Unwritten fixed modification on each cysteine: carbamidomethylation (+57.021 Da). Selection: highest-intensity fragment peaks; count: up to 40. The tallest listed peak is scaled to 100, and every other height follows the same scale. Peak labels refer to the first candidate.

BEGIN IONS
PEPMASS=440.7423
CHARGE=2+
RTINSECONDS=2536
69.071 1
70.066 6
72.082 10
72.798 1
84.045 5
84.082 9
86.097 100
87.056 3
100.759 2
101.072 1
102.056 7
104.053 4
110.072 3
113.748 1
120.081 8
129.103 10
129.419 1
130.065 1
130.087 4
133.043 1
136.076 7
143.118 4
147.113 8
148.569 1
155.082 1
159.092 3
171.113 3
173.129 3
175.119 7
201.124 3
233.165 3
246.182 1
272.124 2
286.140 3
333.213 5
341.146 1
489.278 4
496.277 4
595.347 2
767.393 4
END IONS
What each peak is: y1 +K 147.113, y2 +V 246.182, y3 +S 333.213, y4 +Y 496.277, y5 +V 595.347, y7 +GD 767.393, b2 +LG 171.113, b3 +D 286.140, y1-H2O 129.103, y1-NH3 130.087, a2 143.118, internal GDV 272.124, imm(V) 72.082, imm(K-NH3) 84.082, imm(L/I) 86.097, imm(Y) 136.076
Interpretation: LGDVYSVK
Confidence: 99%
PTMs: none | Calculated monoisotopic mass: 879.4702 Da | Explained intensity: 70% | Bond coverage: 7 of 7 | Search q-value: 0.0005 | Neutral mass: 879.470 Da | Residues the ladder does not order: none

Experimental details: The digestion used trypsin. The mass spectrometer was Q Exactive.